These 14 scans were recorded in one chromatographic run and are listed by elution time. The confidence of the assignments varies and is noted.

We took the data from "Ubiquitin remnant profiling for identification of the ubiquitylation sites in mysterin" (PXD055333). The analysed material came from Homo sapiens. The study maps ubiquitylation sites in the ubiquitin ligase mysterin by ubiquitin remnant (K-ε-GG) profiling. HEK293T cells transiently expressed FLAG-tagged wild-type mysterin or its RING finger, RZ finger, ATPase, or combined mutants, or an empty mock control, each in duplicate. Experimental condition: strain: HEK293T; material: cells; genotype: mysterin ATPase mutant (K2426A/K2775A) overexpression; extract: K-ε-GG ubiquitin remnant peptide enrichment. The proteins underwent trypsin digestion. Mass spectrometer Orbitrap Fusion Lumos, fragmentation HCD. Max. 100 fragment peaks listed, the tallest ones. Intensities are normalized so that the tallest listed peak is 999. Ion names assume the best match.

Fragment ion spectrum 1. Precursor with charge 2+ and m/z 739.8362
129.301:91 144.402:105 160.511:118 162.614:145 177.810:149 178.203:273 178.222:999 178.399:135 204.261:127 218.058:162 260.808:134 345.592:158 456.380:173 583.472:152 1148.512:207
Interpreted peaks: 1148.512 (y9+), 218.058 (b2+ +GC[Carbamidomethyl])
Top candidate: GC[Carbamidomethyl]LGNSK[GG]TEDQR (prob. 0.60)

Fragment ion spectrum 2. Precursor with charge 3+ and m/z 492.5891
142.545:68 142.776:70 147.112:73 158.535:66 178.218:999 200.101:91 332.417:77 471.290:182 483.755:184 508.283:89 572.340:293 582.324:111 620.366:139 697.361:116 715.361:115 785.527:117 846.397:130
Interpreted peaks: 147.112 (y1+ +K), 471.290 (y5+), 572.340 (y6+ +T)
Top candidate: GEM[Oxidation]K[GG]GSAITGPVAK (prob. 0.60)

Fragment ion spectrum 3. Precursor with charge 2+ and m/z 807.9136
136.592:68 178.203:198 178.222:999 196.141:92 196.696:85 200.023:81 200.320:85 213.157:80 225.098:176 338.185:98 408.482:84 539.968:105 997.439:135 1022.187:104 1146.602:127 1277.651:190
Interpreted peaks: 1146.602 (y10+), 1277.651 (y11+ +M), 225.098 (b2+ +SH), 338.185 (b3+ +I)
Top candidate: SHIMAAK[GG]AVANTMR (prob. 0.60)

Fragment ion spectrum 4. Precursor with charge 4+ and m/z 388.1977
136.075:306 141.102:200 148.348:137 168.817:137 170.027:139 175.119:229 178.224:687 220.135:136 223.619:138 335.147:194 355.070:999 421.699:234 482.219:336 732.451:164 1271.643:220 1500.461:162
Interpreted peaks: 175.119 (y1+ +R), 335.147 (y2+ +C[Carbamidomethyl]), 482.219 (y3+ +F), 421.699 (b6++)
Top candidate: [Acetyl]-AK[GG]HHPDLIFC[Carbamidomethyl]R (prob. 0.90)

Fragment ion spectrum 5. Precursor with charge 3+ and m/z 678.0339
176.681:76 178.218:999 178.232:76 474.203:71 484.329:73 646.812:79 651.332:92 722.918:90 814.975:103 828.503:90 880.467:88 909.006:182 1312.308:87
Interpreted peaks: 722.918 (y12++), 814.975 (y14++ +AL), 909.006 (y16++ +GM)
Top candidate: SQGMALSLGDKINLSQK[GG]K (prob. 0.30); SQGMALSLGDK[GG]INLSQKK (prob. 0.25)

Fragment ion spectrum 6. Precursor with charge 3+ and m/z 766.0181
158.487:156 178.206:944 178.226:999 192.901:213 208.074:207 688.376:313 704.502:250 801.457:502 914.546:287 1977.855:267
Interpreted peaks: 688.376 (y5+), 801.457 (y6+ +L), 914.546 (y7+ +I)
Top candidate: LKDEDDEDDC[Carbamidomethyl]FILEK[GG]AAR (prob. 0.60)

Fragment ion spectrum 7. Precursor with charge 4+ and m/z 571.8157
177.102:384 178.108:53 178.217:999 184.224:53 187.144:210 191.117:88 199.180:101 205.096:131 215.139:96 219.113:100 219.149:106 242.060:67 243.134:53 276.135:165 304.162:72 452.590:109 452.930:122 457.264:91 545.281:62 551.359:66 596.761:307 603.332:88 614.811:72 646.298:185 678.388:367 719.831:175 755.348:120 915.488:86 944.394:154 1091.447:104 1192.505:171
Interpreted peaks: 304.162 (y2+ +ER), 678.388 (y10++), 452.590 (y10+++), 215.139 (b2+ +TI), 457.264 (b4+ +LE), 187.144 (a2+)
Top candidate: TILEEEITPTIQKLK[GG]EER (prob. 0.35); TILEEEITPTIQK[GG]LKEER (prob. 0.25)

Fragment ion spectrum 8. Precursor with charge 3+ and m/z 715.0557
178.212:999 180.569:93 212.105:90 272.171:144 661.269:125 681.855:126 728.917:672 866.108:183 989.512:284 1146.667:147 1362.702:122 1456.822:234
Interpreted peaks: 1146.667 (y9+), 1456.822 (y12+ +PNV), 728.917 (y12++)
Top candidate: SGSLENVPNVGVNK[GG]NIFLK (prob. 0.50); SGSLENVPNVGVNKNIFLK[GG] (prob. 0.05)

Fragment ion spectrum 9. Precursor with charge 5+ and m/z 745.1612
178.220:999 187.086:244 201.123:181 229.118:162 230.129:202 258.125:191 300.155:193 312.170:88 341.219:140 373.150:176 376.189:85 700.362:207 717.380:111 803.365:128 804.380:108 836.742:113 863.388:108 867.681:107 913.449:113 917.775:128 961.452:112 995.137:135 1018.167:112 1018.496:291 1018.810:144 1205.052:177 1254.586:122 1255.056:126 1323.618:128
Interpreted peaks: 341.219 (y3+ +PPK), 700.362 (y8+), 1323.618 (y13+), 913.449 (y17++), 803.365 (y22+++), 1018.167 (y27+++), 258.125 (b2+ +AW), 373.150 (b3+ +D), 230.129 (a2+), 300.155 (int(DIA)), 1018.496 (y27+++ 13C)
Top candidate: AWDIAIATMK[GG]VGEVC[Carbamidomethyl]HITC[Carbamidomethyl]KPEYAYGSAGSPPK (prob. 0.50); AWDIAIATMKVGEVC[Carbamidomethyl]HITC[Carbamidomethyl]K[GG]PEYAYGSAGSPPK (prob. 0.40)

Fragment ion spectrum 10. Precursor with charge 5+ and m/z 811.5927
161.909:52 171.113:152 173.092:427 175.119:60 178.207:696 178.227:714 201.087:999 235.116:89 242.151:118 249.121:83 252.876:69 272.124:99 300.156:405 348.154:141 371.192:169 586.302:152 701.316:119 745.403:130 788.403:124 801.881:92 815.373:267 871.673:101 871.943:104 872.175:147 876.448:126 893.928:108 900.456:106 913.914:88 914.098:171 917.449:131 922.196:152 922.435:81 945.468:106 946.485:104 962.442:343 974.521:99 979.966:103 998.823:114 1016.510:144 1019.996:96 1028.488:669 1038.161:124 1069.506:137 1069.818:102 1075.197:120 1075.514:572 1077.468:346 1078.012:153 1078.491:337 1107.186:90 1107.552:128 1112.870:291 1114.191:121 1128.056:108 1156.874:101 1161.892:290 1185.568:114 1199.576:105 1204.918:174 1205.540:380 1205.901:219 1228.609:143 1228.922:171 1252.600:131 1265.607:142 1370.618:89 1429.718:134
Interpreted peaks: 175.119 (y1+ +R), 586.302 (y4+ +TFY), 701.316 (y5+ +D), 815.373 (y6+ +N), 962.442 (y7+ +F), 1077.468 (y8+ +D), 1205.540 (y9+ +Q), 979.966 (y14++), 1028.488 (y15++ +P), 1078.012 (y16++ +V), 998.823 (y23+++), 1075.197 (y25+++ +ND), 1112.870 (y26+++ +L), 1161.892 (y27+++ +F), 1204.918 (y28+++ +E), 1228.609 (y29+++ +A), 201.087 (b2+ +AE), 300.156 (b3+ +V), 371.192 (b4+ +A), 945.468 (b9+), 1156.874 (b29+++), 1069.506 (y16-NH3++), 1199.576 (b11-NH3+), 173.092 (a2+), 171.113 (int(VA)), 242.151 (int(IQ)), 272.124 (int(AAE)), 348.154 (int(AEF))
Top candidate: AEVAAEFLNDRVPNC[Carbamidomethyl]NVVPHFNK[GG]IQDFNDTFYR (prob. 0.99)

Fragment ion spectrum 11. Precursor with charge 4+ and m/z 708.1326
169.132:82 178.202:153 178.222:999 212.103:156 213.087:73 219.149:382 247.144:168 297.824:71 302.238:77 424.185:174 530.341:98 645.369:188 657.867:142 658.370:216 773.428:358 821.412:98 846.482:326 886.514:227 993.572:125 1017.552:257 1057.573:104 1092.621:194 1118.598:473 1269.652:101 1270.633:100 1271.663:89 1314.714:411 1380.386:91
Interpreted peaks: 530.341 (y3+ +IK[GG]R), 645.369 (y4+ +D), 773.428 (y5+ +Q), 886.514 (y6+ +L), 1017.552 (y7+ +M), 1118.598 (y8+ +T), 1314.714 (y10+ +PV), 657.867 (y10++), 247.144 (b2+ +VF), 1092.621 (b11+), 219.149 (a2+), 212.103 (int(PN)), 213.087 (int(PD)), 424.185 (int(PNPD)), 658.370 (y10++ 13C)
Top candidate: VFGPTIVAHAVPNPDPVTMLQDIK[GG]R (prob. 0.90)

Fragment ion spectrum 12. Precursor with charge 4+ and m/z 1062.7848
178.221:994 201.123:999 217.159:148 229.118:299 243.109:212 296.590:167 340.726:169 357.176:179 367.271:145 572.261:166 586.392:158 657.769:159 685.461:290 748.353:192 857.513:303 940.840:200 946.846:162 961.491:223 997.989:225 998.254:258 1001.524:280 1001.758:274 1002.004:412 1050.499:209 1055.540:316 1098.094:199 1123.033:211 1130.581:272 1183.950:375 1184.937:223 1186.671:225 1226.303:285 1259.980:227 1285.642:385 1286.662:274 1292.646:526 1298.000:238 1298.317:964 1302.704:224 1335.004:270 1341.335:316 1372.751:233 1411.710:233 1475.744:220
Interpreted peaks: 586.392 (y6+), 685.461 (y7+ +V), 857.513 (y9+ +GD), 1186.671 (y11+ +SK[GG]), 1372.751 (y13+ +AD), 1098.094 (y20++), 1285.642 (y24++), 1226.303 (y33+++), 1259.980 (y34+++ +T), 1298.000 (y35+++ +N), 229.118 (b2+ +DI), 357.176 (b3+ +Q), 572.261 (b5+ +NT), 1050.499 (b28+++), 1335.004 (b36+++), 201.123 (a2+)
Top candidate: DIQNTQC[Carbamidomethyl]LLNVEHLSAGC[Carbamidomethyl]PHVTLQFADSK[GG]GDVGLGLVK (prob. 0.90)

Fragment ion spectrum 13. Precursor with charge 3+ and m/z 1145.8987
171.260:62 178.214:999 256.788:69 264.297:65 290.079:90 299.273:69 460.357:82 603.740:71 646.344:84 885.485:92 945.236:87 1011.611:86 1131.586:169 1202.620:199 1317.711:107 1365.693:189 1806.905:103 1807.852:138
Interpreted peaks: 1131.586 (y10+), 1202.620 (y11+ +A), 1365.693 (y12+ +Y), 1806.905 (y16+), 290.079 (b2+ +EC[Carbamidomethyl])
Top candidate: EC[Carbamidomethyl]VGK[GG]TVTLQGNLDPC[Carbamidomethyl]ALYASEEEIGQLVK (prob. 0.60)

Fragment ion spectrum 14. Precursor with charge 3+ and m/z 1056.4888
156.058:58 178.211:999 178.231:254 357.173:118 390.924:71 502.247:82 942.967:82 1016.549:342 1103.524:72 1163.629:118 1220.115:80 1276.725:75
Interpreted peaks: 1016.549 (y8+), 1163.629 (y9+ +F), 1276.725 (y10+ +L), 357.173 (b3+ +VEQ)
Top candidate: VEQLC[Carbamidomethyl]SGAAYC[Carbamidomethyl]QFMDMLFPGC[Carbamidomethyl]ISLK[GG]K (prob. 0.55)